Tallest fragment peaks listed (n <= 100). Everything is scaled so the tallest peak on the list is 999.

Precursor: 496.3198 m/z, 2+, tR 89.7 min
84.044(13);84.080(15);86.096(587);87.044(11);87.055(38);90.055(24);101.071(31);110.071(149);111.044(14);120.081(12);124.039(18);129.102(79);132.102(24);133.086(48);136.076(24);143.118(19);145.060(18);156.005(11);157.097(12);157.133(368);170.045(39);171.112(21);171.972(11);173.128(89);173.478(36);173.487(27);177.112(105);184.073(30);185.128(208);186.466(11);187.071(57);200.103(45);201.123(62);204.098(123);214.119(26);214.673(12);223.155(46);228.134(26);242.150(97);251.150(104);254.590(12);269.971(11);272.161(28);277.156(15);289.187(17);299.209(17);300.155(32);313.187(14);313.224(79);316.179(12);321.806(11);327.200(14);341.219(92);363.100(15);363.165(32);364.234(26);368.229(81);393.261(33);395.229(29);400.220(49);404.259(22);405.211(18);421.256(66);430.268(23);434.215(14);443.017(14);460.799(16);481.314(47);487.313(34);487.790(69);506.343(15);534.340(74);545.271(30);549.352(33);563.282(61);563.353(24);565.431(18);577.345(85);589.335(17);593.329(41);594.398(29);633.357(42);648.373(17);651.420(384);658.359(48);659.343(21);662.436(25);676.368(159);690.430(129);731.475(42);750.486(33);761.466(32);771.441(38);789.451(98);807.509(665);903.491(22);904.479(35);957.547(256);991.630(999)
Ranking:
#1 ALGVGLLHIV, 99%
Chemical formula: C47H82N12O11; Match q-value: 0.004; Protein: ORM1-like protein 1 (ORMDL1, Q9P0S3); Protein positions: 27-36; Species: Homo sapiens; Neutral mass: 990.625 Da
Fragment annotation: 86.096 is Imm-L/I, 110.071 is Imm-H, 129.102 is internal-GV-CO, 143.118 is internal-LG-CO, 157.097 is internal-GV, 157.133 is a2, 171.112 is internal-LG, 185.128 is b2, 214.119 is internal-GVG, 223.155 is internal-LH-CO, 242.150 is b3, 251.150 is internal-LH, 313.224 is a4, 341.219 is b4, 364.234 is internal-LLH, 368.229 is y3, 404.259 is y8++, 421.256 is internal-GLLH, 460.799 is y9++, 481.314 is y4, 487.313 is p-H2O++, 594.398 is y5, 651.420 is y6, 750.486 is y7, 761.466 is b8, 807.509 is y8, 991.630 is p
Likely interfering peptide: SLAQYLINA/2 at m/z 496.78, with 90.055 is y1, 201.123 is b2, 204.098 is y2, 272.161 is b3, 400.220 is b4, 430.268 is y4, 563.282 is b5, 593.329 is y5, 676.368 is b6, 789.451 is b7, 903.491 is b8

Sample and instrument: The sample originates from Homo sapiens. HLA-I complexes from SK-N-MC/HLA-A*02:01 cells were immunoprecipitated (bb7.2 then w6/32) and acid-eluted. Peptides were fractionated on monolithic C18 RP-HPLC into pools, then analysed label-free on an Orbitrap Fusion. The sample: run type: fraction series; strain: SK-N-MC expressing HLA-A*02:01; material: cells; health: Ewing sarcoma; treatment: untreated; extract: HLA class I peptides (bb7.2 immunoprecipitation); fraction: 9. The analysis was done without digesting the sample with a protease. Instrument of acquisition: Orbitrap Fusion.